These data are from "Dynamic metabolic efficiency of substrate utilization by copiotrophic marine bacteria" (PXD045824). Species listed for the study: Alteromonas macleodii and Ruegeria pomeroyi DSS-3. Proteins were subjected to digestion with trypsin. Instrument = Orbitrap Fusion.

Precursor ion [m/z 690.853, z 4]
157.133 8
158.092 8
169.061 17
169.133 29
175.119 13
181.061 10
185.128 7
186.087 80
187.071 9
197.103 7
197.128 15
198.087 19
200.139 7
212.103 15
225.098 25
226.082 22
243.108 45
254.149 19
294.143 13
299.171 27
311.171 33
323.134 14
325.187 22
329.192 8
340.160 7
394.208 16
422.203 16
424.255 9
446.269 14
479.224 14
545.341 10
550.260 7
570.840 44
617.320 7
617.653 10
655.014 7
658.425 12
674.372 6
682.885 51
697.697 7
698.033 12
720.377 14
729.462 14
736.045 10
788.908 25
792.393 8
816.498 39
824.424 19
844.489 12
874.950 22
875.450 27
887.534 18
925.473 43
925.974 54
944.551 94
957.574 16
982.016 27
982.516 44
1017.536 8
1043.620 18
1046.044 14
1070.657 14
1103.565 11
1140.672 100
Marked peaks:
- 186.087: b2+
- 925.974: y17++ isotope
- 243.108: int. ANG
- 982.516: y18++ isotope
- 925.473: y17++
- 875.450: y16++ isotope
- 982.016: y18++
- 299.171: b3+
- 788.908: y14++
- 874.950: y16++
- 824.424: y15++
- 169.061: b2-NH3+
- 720.377: y13++
- 1046.044: y20++
- 175.119: y1+
- 698.033: y20+++ isotope
- 617.653: y17+++ isotope
- 1017.536: y19++
- 158.092: a2+
- 329.192: y3+
- 655.014: y18+++
- 697.697: y20+++
- 617.320: y17+++
Interpretation: ANLADANGALTTAHAEYINAVGRHPGR [good]
Calculated monoisotopic mass: 2759.3852 Da; Share of listed intensity explained: 39%; Protein match: Type I secretion outer membrane protein, TolC family (SPO1240, Q5LU19); Protein positions: 202-228; Species: Ruegeria pomeroyi; Measured neutral mass: 2759.383 Da